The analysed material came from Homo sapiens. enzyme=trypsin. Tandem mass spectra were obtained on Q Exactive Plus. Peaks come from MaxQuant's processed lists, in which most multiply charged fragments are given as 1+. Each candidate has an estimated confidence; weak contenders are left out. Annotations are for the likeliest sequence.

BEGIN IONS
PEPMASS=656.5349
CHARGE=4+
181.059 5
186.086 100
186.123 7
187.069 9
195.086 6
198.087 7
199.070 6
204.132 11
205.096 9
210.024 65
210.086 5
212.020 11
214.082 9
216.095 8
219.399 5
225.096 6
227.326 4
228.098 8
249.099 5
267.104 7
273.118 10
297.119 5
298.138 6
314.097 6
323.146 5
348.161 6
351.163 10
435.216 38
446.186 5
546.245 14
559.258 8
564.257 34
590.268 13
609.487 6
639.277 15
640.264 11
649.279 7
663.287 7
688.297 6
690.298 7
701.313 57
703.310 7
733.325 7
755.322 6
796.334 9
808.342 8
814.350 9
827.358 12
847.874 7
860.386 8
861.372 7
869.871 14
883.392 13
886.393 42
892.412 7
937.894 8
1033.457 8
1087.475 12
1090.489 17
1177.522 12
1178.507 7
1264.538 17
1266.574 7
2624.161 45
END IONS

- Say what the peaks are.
  204.132 = y2 +GK; 435.216 = y5 +SGS; 564.257 = y6 +E; 701.313 = y7 +H; 351.163 = y7^2+; 1033.457 = y10 +FGQ; 1090.489 = y11 +G; 1177.522 = y12 +S; 1264.538 = y13 +S; 937.894 = y20^2+; 755.322 = y24^3+; 186.086 = b2 +GQ; 273.118 = b3 +S; 886.393 = b9; 186.123 = y2-H2O; 546.245 = y6-H2O; 688.297 = y14-NH3^2+; 195.086 = internal-HG; 198.087 = internal-QS-H2O; 205.096 = internal-GF; 216.095 = internal-QS; 249.099 = internal-HE-H2O; 267.104 = internal-HE; 323.146 = internal-GQH

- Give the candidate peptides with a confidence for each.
  1. GQSSGFGQHGSGSGQSSGFGQHESGSGK: 99%

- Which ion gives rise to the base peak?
  m/z 186.086 is identified as b2, representing the first 2 residues (GQ), charge 1+.

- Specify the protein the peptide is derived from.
  Filaggrin-2 (FLG2, Q5D862), residues 956 to 983.